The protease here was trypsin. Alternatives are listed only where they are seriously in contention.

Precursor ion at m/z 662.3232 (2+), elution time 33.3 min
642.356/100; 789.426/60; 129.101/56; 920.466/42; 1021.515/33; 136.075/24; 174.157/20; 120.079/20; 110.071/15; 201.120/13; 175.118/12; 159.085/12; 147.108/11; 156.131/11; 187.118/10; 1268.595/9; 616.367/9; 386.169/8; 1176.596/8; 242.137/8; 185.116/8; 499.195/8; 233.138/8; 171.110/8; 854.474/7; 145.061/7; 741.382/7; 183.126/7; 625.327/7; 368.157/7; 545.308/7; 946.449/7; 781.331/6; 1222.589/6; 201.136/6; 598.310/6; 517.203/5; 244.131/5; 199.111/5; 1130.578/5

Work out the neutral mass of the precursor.
1322.632 Da, from (m/z − 1.00728) × 2.

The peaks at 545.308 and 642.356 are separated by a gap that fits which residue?
The gap amounts to 97.048; the matching residue is proline (P) at residue mass 97.053.

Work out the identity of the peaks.
y1 +R (175.118), y5 (545.308), y6 +P (642.356), y7 +F (789.426), y8 +M (920.466), y9 +T (1021.515), b2 +SG (145.061), y6-NH3 (625.327), b5-H2O (386.169), b6-H2O (517.203), F immonium (120.079)

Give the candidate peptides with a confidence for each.
SGGTTMFPGIAER, probability 99%

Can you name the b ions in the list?
b2.

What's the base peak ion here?
m/z 642.356 is labelled y6, which refers to the last 6 residues (PGIAER), charge 1+.

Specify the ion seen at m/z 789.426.
The ion observed at m/z 789.426 is y7. It represents the last 7 residues (FPGIAER), charge 1+.

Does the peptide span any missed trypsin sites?
None were missed.